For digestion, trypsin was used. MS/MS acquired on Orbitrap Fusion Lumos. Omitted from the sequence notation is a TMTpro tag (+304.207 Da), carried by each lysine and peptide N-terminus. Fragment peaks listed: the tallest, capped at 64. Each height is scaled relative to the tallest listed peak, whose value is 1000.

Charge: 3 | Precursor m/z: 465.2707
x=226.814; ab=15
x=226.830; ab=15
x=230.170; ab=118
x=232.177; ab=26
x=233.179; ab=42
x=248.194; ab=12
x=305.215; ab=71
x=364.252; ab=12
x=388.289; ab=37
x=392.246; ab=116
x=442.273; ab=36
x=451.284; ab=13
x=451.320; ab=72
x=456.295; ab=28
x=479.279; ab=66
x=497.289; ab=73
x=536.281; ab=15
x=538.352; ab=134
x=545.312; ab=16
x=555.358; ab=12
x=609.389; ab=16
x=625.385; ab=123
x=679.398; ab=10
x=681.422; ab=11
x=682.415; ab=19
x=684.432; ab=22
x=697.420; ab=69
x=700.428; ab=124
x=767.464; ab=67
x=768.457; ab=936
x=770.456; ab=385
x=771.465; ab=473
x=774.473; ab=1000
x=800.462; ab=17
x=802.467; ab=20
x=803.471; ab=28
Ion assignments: 305.215 -> intact tag; 442.273 -> b1; 555.358 -> b2
Hits:
1. HLIQQGHTR: 0.85
Modifications: only the fixed ones; Calculated mass: 1392.7911 Da; Mass error: -0.6 ppm; Explained intensity: 3%; Observed mass: 1392.790 Da